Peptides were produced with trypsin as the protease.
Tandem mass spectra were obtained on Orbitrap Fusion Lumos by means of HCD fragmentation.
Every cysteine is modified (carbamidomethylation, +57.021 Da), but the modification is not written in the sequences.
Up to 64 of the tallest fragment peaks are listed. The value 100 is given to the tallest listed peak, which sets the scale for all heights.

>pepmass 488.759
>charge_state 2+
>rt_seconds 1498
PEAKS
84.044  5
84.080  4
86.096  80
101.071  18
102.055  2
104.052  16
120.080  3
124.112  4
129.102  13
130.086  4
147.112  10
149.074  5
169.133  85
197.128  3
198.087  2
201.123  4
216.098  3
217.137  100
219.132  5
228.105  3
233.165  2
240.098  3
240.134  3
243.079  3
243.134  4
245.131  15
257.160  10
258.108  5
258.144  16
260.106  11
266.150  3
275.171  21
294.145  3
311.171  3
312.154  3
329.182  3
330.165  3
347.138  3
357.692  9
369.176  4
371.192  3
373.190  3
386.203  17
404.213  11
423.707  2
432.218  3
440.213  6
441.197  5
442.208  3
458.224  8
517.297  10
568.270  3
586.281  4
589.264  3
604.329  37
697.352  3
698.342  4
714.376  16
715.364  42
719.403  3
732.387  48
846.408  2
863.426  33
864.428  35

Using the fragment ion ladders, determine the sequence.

Precursor m/z 488.759 at 2+ works out to 975.503 Da neutral mass.

y ladder as read from the C-terminus, with water plus a proton (19.018) as the base:
y1 147.112: +128.094 = K
y2 275.171: +128.059 = Q
y3 404.213: +129.042 = E
y4 517.297: +113.084 = L/I
y5 604.329: +87.032 = S
y6 732.387: +128.058 = Q
y7 863.426: +131.039 = M
Interval from the last y ion to the full peptide (MH+): 113.08 = L/I

b ladder from the N-terminus, baseline proton = 1.007:
b2 245.131: +244.124 = maybe F + P, or L/I + M; order not shown
b3 373.190: +128.059 = Q

The peptide in the match is IMQSLEQK, at 975.506 Da by calculation. The masses do not tell L from I, so that choice is not read from the ladders.

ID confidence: 0.99
Peaks accounted for: y1 (147.11), y2 (275.17), y3 (404.21), y4 (517.30), y5 (604.33), y6 (732.39), y7 (863.43), y7^2 (432.22), b2 (245.13), b3 (373.19), y1-H2O (129.10), y1-NH3 (130.09), y2-H2O (257.16), y2-NH3 (258.14), y3-H2O (386.20), y6-H2O (714.38), y6-NH3 (715.36), y6-H2O^2 (357.69), y7-NH3 (846.41), y7-NH3^2 (423.71), b4-H2O (442.21), a2 (217.14), internal QS-H2O (198.09), internal SL (201.12), internal QS (216.10), internal EQ-H2O (240.10), internal LE (243.13), internal EQ (258.11), internal MQ (260.11), internal QSL-H2O (311.17), internal SLE-H2O (312.15), internal QSL (329.18), internal SLE (330.17), internal MQS (347.14), internal LEQ (371.19), internal QSLE (458.22), imm(E-H2O) (84.04), imm(K-NH3) (84.08), imm(L/I) (86.10), imm(Q) (101.07), imm(E) (102.06), imm(M) (104.05), y7 13C (864.43)